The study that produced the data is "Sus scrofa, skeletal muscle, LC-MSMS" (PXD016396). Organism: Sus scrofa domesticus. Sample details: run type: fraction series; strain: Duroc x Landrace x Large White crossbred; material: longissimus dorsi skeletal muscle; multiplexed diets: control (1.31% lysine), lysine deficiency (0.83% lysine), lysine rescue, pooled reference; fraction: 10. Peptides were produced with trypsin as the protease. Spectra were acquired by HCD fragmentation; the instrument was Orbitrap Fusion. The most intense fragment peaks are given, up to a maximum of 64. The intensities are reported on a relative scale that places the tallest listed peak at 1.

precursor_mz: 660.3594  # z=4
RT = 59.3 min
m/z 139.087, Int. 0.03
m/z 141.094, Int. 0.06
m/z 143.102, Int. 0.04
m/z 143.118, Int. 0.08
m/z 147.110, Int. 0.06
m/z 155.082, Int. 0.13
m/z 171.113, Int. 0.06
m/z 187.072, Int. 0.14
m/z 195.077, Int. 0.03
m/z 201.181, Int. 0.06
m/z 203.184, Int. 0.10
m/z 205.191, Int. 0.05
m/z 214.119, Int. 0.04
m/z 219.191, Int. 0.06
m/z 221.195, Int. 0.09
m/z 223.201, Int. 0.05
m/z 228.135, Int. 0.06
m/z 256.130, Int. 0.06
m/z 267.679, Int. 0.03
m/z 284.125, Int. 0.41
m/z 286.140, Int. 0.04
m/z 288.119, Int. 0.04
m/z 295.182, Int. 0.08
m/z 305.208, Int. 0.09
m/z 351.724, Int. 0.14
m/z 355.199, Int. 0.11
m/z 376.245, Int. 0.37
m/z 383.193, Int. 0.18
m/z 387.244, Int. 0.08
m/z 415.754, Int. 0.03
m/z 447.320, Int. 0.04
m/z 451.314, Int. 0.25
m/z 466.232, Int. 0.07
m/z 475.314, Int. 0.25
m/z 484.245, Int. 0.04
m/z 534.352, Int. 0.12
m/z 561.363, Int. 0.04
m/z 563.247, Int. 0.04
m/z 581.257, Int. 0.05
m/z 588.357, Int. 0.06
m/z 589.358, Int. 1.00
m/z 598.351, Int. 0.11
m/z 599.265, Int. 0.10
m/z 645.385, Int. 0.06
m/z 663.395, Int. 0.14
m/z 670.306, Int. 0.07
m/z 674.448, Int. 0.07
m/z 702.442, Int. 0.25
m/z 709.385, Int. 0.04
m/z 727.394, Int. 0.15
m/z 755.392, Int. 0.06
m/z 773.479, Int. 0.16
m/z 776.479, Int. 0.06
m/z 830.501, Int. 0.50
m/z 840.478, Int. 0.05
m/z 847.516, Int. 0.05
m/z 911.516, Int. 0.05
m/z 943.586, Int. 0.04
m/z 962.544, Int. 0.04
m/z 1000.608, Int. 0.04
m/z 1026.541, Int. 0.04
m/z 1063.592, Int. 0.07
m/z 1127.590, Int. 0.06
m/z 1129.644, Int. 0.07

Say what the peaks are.
| m/z | ion |
|---|---|
| 143.118 | internal GI-CO |
| 155.082 | internal PG |
| 171.113 | internal GI |
| 187.072 | internal GE |
| 214.119 | internal VN |
| 228.135 | internal NI |
| 284.125 | internal GEP |
| 286.140 | internal GEV |
| 288.119 | internal TDA |
| 355.199 | y3-H2O^2 |
| 376.245 | b1 |
| 383.193 | internal PGEV |
| 447.320 | a2 |
| 451.314 | y1 |
| 475.314 | b2 |
| 534.352 | y2-CH4SO |
| 561.363 | a3 |
| 589.358 | b3 |
| 598.351 | y2 |
| 599.265 | internal PGEVTD |
| 663.395 | y3-CH4SO |
| 674.448 | a4 |
| 702.442 | b4 |
| 709.385 | y3-H2O |
| 727.394 | y3 |
| 755.392 | y11^2 |
| 773.479 | b5 |
| 776.479 | y4-CH4SO |
| 830.501 | b6 |
| 840.478 | y4 |
| 847.516 | y5-CH4SO |
| 911.516 | y5 |
| 943.586 | b7 |
| 962.544 | y6-CH4SO |
| 1000.608 | b8 |
| 1026.541 | y6 |
| 1063.592 | y7-CH4SO |
| 1127.590 | y7 |
| 1129.644 | b9 |

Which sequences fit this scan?
(+304.21)-AVNIAGIGEPGEVTDAIEM(+15.99)K(+304.21) (confident)

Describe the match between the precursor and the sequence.
We calculate m/z 660.3609, so the error is -2.3 ppm.

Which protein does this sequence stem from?
Titin (A0A480SN35), residues 11272 to 11291 (other genes whose proteins hold it: 19).

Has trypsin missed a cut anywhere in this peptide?
The peptide contains none.

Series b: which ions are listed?
b1, b2, b3, b4, b5, b6, b7, b8 and b9.